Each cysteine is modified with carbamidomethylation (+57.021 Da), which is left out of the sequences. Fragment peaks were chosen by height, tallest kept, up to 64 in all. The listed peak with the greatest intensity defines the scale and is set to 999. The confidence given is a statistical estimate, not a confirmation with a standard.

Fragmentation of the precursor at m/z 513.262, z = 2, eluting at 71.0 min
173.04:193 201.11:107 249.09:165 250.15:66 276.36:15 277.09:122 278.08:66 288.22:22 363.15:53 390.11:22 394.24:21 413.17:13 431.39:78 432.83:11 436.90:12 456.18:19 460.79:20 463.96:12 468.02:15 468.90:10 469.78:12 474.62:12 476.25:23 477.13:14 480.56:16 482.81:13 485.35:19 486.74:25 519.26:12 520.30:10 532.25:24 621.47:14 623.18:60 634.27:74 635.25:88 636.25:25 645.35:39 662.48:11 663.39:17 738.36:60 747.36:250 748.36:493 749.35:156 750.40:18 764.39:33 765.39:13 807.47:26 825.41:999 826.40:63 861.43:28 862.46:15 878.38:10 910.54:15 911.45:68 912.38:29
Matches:
1. SISDFLSEK - firm, 99%
Modifications: none
Molecular formula: C45H72N10O17
Theoretical neutral mass: 1024.5077 Da
Bond coverage: 4 of 8
Fragment ions: a(2) 173.04 | b(2) 201.11 | b(3) 288.22 | y(3) 363.15 | y(4) 476.25 | b(5)-18 532.25 | a(6) 635.25 | b(6)-18 645.35 | y(6) 738.36 | y(7)-18 807.47 | y(7) 825.41 | y(7) isotope 826.40 | b(8)-18 861.43 | b(8)-18 isotope 862.46

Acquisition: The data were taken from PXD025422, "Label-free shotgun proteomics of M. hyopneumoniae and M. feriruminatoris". The study's record names Mesomycoplasma hyopneumoniae 232 and Mycoplasma feriruminatoris. Experimental condition: strain: 232; material: cells; medium: Hayflick medium without glucose with 0.5% sodium pyruvate; time: 48 h growth. Peptides were produced with trypsin as the protease. Spectra were recorded on LTQ Orbitrap Velos using CID fragmentation. Fragment masses are of low resolution, good to about 0.5 m/z.